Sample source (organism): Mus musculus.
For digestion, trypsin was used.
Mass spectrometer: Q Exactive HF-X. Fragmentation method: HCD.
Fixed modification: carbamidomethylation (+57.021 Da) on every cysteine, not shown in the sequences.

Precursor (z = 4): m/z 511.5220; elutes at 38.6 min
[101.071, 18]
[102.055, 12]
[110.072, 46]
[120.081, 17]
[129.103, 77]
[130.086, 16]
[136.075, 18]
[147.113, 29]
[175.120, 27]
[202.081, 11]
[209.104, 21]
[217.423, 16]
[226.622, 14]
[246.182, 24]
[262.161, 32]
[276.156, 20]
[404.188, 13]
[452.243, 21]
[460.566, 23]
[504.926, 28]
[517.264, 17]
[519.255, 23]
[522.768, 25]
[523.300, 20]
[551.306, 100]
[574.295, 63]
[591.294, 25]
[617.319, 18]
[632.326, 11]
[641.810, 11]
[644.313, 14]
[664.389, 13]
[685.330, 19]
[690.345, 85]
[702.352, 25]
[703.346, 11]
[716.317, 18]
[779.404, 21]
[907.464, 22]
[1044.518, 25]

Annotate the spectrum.
101.07 is Q immonium, 102.06 is E immonium, 110.07 is H immonium, 120.08 is F immonium, 175.12 is y(1), 226.62 is b(4)(2+), 276.16 is b(5)(2+), 452.24 is b(4), 460.57 is y(11)(3+), 519.26 is y(4), 522.77 is y(8)(2+), 551.31 is b(5), 591.29 is y(9)(2+), 641.81 is y(10)(2+), 664.39 is b(6), 690.35 is y(11)(2+), 779.40 is y(6), 907.46 is y(7), 1044.52 is y(8)

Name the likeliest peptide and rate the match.
RHTGVIPTHHQFITNER
Confidence: secure

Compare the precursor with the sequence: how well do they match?
Calculated m/z 511.5212 implies an error of +1.5 ppm.

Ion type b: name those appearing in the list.
b4, b5 and b6.

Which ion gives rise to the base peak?
The peak at m/z 551.306 is b(5): the first 5 residues (RHTGV), charge 1+.

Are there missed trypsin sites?
Missed cleavages: 1; C-terminal to R1.